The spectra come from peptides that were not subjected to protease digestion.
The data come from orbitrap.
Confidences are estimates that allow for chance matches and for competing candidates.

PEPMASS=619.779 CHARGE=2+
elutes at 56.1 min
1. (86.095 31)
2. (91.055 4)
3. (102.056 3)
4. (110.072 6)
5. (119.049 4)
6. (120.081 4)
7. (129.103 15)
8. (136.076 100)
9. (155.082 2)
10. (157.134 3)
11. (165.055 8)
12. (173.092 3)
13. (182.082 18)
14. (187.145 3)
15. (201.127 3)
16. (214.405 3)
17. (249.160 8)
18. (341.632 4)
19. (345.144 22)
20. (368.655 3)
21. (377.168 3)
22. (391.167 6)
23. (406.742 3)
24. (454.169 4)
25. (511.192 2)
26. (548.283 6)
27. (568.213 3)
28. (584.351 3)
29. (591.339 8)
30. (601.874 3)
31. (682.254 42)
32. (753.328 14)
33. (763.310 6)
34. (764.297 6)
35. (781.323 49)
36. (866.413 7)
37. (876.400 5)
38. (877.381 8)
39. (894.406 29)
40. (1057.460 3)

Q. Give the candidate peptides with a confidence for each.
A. {"HSNDGGNVLYY": 0.99}

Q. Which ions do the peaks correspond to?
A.
imm(L/I)	86.095
imm(H)	110.072
imm(Y)	136.076
y1	182.082
b7(2+)	341.632
y2	345.144
b8(2+)	391.167
b4	454.169
b5	511.192
b6	568.213
b7	682.254
a8	753.328
b8-H2O	763.310
b8-NH3	764.297
b8	781.323
a9	866.413
b9-H2O	876.400
b9-NH3	877.381
b9	894.406
b10	1057.460

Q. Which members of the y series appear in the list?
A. y1 and y2.

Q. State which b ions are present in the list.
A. b4, b5, b6, b7, b8, b9 and b10.

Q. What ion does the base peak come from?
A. At m/z 136.076: imm(Y), corresponding to the immonium ion of tyrosine.